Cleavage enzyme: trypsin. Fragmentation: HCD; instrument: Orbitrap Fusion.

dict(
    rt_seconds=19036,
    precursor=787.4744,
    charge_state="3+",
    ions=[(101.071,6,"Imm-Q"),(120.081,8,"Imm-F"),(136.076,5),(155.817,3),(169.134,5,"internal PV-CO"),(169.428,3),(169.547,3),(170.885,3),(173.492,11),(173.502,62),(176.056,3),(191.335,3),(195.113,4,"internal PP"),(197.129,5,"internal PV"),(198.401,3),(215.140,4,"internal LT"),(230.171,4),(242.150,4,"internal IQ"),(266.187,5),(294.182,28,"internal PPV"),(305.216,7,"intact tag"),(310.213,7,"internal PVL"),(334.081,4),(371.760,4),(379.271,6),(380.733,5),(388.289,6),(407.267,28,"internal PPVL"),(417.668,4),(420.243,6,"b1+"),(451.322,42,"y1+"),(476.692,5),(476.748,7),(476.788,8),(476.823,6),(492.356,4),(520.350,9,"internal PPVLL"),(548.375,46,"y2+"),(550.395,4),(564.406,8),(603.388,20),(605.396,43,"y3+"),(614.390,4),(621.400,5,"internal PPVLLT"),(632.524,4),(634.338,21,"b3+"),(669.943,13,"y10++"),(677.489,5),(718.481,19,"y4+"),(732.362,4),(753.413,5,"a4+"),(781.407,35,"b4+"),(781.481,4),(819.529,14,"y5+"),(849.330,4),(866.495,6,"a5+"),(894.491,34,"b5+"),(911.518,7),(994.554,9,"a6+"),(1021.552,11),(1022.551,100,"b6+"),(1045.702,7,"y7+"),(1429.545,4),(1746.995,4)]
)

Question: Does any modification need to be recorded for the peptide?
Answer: Yes, this peptide carries a TMTpro tag on the N-terminus and a TMTpro tag on K16.

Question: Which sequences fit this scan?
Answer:
#1 [TMTpro]-DVDFIQPPVLLTLGPK[TMTpro] (99%)

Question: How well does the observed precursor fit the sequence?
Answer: From the calculated m/z, 787.4743, an error of +0.1 ppm follows.

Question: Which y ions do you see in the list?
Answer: y1, y2, y3, y4, y5, y7 and y10.

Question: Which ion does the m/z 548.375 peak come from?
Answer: The m/z 548.375 peak is y2+, meaning the last 2 residues (PK), charge 1+.